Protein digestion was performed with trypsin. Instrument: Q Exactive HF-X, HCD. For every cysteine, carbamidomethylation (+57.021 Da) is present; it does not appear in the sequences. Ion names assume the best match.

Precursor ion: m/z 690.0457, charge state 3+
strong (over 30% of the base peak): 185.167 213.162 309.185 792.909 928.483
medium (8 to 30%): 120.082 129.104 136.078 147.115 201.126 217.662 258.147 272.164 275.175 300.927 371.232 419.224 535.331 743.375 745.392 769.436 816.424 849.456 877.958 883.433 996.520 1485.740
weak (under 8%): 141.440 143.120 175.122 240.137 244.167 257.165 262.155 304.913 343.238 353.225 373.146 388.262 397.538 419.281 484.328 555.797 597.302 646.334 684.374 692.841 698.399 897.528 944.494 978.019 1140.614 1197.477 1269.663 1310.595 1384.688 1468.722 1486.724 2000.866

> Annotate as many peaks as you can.
147.115 [y1+], 275.175 [y2+], 388.262 [y3+], 535.331 [y4+], 698.399 [y5+], 769.436 [y6+], 897.528 [y7+], 1140.614 [y9+], 1269.663 [y10+], 1384.688 [y11+], 692.841 [y11++], 1485.740 [y12+], 743.375 [y12++], 792.909 [y13++], 849.456 [y14++], 877.958 [y15++], 928.483 [y16++], 978.019 [y17++], 213.162 [b2+], 371.232 [b4+], 484.328 [b5+], 129.104 [y1-H2O+], 257.165 [y2-H2O+], 258.147 [y2-NH3+], 1468.722 [y12-NH3+], 353.225 [b4-H2O+], 185.167 [a2+], 343.238 [a4+], 684.374 [p-NH3+++], 201.126 [internal VT], 272.164 [internal TGI], 120.082 [F immonium], 136.078 [Y immonium]

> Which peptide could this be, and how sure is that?
IVTGIVTDENEKAYFIQK (99%)

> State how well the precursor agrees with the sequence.
Error in ppm: +12.8 (calculated m/z 690.0369).

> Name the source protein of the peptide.
S1-like domain-containing RNA-binding protein (RAK27_17415, A0AAW9K9F3, Carnobacterium maltaromaticum), residues 8 to 25.

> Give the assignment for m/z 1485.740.
m/z 1485.740: y12+, the last 12 residues (TDENEKAYFIQK), charge 1+.

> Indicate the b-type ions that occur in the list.
b2, b4 and b5.